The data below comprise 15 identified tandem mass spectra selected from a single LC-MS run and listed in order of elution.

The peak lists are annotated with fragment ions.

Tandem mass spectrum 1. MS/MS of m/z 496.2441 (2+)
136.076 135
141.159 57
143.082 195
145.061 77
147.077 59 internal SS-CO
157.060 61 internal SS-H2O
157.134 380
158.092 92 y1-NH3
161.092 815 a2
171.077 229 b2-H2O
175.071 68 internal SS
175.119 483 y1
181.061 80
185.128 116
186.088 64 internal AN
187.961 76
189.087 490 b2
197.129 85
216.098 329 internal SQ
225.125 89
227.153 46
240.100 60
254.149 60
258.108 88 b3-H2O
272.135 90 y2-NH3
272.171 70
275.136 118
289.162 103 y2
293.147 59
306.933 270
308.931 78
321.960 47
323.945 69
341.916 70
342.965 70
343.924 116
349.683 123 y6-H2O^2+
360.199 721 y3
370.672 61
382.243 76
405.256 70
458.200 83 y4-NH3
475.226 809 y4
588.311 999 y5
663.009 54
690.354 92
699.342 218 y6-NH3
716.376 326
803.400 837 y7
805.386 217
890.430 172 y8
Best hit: TSSQLDANR (0.99)
Formula: C38H66N14O17 | Theoretical neutral mass: 990.4730 Da | Error: +0.6 ppm | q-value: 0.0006

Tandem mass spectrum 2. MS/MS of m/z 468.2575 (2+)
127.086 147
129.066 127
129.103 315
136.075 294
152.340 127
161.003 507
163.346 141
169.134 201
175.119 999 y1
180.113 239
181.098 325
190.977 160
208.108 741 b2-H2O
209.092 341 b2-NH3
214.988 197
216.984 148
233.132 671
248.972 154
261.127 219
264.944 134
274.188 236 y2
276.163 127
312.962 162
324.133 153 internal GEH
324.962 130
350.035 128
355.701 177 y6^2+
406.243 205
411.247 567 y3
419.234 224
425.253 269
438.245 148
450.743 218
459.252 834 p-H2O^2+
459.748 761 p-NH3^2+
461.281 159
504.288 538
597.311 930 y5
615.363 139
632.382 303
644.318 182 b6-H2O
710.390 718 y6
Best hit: QPLGEHVR (0.98)
Formula: C40H66N14O12 | Theoretical neutral mass: 934.4985 Da | Error: +2.1 ppm | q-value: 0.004

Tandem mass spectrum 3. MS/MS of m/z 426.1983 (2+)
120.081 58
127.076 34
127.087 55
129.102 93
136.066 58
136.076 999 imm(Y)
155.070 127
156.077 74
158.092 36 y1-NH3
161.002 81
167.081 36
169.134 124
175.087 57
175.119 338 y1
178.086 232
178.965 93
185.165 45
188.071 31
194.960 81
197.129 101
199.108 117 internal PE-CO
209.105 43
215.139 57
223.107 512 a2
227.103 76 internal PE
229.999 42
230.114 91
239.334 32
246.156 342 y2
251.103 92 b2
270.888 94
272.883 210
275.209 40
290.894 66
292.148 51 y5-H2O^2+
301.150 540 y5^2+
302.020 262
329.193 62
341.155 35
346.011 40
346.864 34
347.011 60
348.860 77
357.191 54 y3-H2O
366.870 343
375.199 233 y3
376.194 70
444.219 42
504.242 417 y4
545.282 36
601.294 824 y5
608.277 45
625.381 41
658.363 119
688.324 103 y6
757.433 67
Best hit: YSPEEAR (0.99)
Formula: C36H54N10O14 | Theoretical neutral mass: 850.3821 Da | Error: -0.1 ppm | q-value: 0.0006

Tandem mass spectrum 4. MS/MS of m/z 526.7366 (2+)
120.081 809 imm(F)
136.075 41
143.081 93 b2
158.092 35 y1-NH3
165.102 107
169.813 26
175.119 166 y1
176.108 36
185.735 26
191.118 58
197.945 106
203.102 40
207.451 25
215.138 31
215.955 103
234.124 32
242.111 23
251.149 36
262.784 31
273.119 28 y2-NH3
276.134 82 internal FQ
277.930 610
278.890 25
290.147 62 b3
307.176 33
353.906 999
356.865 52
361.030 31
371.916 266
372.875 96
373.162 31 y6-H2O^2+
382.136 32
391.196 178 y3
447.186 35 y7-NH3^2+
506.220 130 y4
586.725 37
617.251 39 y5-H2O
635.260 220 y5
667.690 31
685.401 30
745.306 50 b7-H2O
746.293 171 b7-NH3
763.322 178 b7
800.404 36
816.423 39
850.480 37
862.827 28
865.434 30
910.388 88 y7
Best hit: AAFQEDTDR (0.99)
Formula: C43H65N13O18 | Theoretical neutral mass: 1051.4571 Da | Error: +1.5 ppm | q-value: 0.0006

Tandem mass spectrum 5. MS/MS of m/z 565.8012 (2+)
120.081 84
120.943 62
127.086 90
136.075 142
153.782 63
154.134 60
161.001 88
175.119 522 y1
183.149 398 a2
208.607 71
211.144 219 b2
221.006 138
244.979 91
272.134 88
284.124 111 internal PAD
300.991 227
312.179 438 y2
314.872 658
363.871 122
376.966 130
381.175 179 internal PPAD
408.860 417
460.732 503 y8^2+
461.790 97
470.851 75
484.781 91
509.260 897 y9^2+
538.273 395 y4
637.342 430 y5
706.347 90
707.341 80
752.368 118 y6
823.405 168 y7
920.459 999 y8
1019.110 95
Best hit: IPPADVPEHR (0.99)
Formula: C50H79N15O15 | Theoretical neutral mass: 1129.5880 Da | Error: -0.1 ppm | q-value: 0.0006

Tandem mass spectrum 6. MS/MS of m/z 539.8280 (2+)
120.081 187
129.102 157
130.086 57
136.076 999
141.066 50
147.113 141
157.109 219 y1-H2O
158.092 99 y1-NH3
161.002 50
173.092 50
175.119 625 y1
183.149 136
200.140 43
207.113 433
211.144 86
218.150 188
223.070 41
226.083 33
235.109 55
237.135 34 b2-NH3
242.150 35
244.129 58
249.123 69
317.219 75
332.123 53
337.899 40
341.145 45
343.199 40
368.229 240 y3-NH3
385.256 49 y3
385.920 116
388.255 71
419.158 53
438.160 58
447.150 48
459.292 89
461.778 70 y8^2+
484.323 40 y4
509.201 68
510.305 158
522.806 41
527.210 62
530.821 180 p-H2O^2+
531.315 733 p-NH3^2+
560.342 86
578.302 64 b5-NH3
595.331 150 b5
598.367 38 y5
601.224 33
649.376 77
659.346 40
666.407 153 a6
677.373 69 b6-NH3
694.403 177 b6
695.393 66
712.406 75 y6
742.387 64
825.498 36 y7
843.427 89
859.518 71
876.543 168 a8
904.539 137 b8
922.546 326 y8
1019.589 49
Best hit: RPINNVPLR (0.99)
Formula: C47H83N17O12 | Theoretical neutral mass: 1077.6407 Da | Error: +0.7 ppm | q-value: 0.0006

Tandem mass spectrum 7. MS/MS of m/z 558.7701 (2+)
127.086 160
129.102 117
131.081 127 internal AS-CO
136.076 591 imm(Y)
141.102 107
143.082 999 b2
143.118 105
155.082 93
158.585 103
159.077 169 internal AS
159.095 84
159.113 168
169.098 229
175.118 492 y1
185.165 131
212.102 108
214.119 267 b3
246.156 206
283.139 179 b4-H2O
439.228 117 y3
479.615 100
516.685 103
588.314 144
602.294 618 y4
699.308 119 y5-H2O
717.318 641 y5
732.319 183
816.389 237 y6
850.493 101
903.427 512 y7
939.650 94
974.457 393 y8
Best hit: AAASVDYYTR (0.99)
Formula: C49H73N13O17 | Theoretical neutral mass: 1115.5247 Da | Error: +0.8 ppm | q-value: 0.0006

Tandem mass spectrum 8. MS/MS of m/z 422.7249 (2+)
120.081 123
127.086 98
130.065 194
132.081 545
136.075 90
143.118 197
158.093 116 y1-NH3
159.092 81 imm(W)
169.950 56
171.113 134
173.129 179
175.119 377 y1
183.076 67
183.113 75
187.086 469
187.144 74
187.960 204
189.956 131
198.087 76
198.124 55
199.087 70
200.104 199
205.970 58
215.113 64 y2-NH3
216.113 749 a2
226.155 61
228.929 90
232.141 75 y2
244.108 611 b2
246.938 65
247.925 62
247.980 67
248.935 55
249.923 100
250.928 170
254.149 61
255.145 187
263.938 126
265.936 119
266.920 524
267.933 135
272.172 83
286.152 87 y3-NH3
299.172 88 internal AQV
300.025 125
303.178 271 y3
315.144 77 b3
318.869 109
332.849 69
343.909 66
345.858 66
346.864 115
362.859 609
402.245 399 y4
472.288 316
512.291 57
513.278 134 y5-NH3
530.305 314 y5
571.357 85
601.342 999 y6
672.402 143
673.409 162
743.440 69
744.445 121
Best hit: GWAQVAGR (0.99)
Formula: C37H57N13O10 | Theoretical neutral mass: 843.4351 Da | Error: +0.1 ppm | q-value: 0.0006

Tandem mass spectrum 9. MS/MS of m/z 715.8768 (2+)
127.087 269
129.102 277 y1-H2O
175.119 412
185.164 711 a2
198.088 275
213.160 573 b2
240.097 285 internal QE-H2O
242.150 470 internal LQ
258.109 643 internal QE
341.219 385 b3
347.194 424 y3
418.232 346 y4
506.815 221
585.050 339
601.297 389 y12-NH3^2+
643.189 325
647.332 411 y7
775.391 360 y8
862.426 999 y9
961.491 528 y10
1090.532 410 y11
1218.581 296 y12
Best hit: VLQEVSQSAAAAEK (0.99)
Formula: C60H103N17O23 | Theoretical neutral mass: 1429.7413 Da | Error: -1.6 ppm | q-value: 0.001

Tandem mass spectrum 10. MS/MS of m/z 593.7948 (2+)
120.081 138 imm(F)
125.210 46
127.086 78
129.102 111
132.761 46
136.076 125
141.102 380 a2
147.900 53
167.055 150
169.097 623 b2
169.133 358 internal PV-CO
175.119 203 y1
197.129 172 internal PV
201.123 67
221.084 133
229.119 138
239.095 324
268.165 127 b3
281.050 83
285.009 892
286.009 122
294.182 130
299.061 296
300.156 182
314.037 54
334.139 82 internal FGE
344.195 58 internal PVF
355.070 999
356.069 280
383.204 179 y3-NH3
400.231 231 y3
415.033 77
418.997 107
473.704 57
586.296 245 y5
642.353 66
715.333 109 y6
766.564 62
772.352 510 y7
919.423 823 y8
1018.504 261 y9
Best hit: APVFGEGEPQR (0.99)
Formula: C52H79N15O17 | Theoretical neutral mass: 1185.5778 Da | Error: -2.3 ppm | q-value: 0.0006

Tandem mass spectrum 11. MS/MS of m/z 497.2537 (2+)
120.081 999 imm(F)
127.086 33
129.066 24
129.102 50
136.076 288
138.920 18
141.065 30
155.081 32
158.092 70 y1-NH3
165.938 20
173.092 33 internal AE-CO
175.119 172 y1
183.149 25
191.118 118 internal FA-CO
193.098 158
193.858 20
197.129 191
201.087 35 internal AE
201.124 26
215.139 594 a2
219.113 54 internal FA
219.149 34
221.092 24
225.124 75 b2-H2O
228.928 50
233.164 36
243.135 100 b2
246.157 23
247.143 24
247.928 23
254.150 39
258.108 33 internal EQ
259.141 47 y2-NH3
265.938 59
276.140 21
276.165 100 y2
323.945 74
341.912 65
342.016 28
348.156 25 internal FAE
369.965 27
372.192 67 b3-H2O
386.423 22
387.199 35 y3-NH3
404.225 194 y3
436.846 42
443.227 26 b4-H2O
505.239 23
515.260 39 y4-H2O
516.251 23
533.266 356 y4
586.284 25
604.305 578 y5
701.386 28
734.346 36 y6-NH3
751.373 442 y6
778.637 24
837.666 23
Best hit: ELFAEQTR (0.99)
Formula: C43H68N12O15 | Theoretical neutral mass: 992.4927 Da | Error: +0.1 ppm | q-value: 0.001

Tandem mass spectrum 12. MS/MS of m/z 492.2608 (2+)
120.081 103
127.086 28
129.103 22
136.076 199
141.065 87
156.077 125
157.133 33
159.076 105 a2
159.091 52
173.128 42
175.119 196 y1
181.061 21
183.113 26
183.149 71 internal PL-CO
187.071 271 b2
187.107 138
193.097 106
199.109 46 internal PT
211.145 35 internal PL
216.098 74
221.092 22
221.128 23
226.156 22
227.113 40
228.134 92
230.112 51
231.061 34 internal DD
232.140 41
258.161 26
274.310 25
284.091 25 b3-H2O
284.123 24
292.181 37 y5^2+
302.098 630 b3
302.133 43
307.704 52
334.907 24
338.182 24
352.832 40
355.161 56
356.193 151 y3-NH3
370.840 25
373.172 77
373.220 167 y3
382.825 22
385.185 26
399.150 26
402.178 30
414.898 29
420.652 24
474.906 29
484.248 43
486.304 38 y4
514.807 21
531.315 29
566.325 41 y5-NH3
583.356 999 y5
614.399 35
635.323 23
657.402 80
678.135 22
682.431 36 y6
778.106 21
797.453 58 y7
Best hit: ADDVPLPTR (0.99)
Formula: C42H70N12O15 | Theoretical neutral mass: 982.5084 Da | Error: -1.3 ppm | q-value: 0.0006

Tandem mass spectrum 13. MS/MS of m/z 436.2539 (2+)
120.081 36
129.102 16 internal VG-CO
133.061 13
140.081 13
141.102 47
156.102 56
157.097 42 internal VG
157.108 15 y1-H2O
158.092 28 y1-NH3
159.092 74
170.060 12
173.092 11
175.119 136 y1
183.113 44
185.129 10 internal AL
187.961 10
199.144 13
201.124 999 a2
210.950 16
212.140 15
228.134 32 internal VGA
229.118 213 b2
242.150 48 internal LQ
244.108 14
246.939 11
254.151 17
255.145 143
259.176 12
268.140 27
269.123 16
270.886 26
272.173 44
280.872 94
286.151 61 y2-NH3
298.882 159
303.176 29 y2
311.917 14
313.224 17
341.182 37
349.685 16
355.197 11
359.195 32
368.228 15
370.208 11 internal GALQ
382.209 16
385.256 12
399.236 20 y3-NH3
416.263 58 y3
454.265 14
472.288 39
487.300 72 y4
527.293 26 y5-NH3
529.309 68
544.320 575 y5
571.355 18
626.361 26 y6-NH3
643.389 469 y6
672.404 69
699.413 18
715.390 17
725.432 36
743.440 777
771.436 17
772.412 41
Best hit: DIVGALQR (0.99)
Formula: C37H66N12O12 | Theoretical neutral mass: 870.4923 Da | Error: +1.1 ppm | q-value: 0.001

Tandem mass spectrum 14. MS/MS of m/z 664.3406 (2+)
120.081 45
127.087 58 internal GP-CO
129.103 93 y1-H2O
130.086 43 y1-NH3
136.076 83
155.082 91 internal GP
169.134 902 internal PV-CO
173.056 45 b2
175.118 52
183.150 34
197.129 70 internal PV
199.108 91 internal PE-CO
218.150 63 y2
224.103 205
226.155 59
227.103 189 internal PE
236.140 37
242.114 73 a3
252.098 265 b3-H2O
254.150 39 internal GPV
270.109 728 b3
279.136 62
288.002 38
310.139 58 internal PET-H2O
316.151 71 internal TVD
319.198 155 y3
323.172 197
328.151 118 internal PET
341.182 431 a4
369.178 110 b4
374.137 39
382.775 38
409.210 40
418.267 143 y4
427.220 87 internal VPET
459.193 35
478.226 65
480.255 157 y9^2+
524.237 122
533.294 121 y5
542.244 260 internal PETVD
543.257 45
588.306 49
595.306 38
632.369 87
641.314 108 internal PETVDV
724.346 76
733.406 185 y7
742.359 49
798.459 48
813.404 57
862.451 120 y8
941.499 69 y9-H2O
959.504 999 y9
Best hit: DGPVPETVDVTAK (0.99)
Formula: C57H94N14O22 | Theoretical neutral mass: 1326.6667 Da | Error: -0.0 ppm | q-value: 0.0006

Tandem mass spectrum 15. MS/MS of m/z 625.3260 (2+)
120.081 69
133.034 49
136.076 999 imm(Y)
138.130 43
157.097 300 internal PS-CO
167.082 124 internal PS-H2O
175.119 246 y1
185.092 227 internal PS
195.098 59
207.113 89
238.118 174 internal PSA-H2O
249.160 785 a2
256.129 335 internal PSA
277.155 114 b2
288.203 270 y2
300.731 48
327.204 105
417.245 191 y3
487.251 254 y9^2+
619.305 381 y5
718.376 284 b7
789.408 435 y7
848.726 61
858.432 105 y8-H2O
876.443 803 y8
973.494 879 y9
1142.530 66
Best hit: YIPSAVSDELR (0.99)
Formula: C55H88N14O19 | Theoretical neutral mass: 1248.6350 Da | Error: +1.9 ppm | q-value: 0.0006

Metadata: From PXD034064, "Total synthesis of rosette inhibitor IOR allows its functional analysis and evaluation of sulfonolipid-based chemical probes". The study examines the function and protein binding partners of the bacterial sulfonolipid IOR-1A, an inhibitor of rosette formation in the choanoflagellate Salpingoeca rosetta. Synthetic photoaffinity IOR probes were applied to live cells or lysates of S. rosetta and of the bacteria Algoriphagus machipongonensis and Echinicola pacifica. After UV crosslinking, probe-bound proteins were enriched and identified by chemical proteomics. Photoaffinity probe (7.5 µM) labelling with UV crosslinking, then click chemistry to biotin-TAMRA. Streptavidin enrichment with on-bead trypsin/Lys-C digestion, or in-gel digestion. Nano-LC on a 50 cm C18 column, DDA on Q Exactive Plus/HF. Cleavage enzyme: trypsin.